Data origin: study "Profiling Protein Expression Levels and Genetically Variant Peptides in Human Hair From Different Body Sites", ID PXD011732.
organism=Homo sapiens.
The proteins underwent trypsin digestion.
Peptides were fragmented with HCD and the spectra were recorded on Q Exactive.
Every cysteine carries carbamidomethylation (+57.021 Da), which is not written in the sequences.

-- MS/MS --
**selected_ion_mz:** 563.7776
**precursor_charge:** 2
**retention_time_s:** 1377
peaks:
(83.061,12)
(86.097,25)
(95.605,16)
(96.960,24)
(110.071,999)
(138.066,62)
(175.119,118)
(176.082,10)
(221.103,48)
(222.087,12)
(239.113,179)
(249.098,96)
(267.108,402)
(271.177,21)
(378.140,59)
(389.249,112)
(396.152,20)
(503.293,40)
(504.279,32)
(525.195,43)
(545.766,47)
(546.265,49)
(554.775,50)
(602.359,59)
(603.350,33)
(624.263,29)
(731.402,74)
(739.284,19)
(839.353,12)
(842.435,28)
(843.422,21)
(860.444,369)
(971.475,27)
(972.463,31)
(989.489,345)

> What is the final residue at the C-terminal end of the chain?
Arginine, i.e. R.

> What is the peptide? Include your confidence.
- HEEEVNTLR - firm

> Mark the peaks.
{"86.097": "Imm-L/I", "110.071": "Imm-H", "175.119": "y1+", "239.113": "a2+", "249.098": "b2-H2O+", "267.108": "b2+", "271.177": "y2-NH3+", "378.140": "b3-H2O+", "389.249": "y3+", "396.152": "b3+", "503.293": "y4+", "525.195": "b4+", "554.775": "parent-H2O++", "602.359": "y5+", "624.263": "b5+", "731.402": "y6+", "839.353": "b7+", "842.435": "y7-H2O+", "843.422": "y7-NH3+", "860.444": "y7+", "971.475": "y8-H2O+", "972.463": "y8-NH3+", "989.489": "y8+"}

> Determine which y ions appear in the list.
y1, y3, y4, y5, y6, y7 and y8.

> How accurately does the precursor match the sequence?
With a calculated m/z of 563.7780, the error comes to -0.7 ppm.

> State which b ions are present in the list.
b2, b3, b4, b5 and b7.

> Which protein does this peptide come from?
Keratin, type I cuticular Ha4 (KRT34, O76011), residues 194 to 202.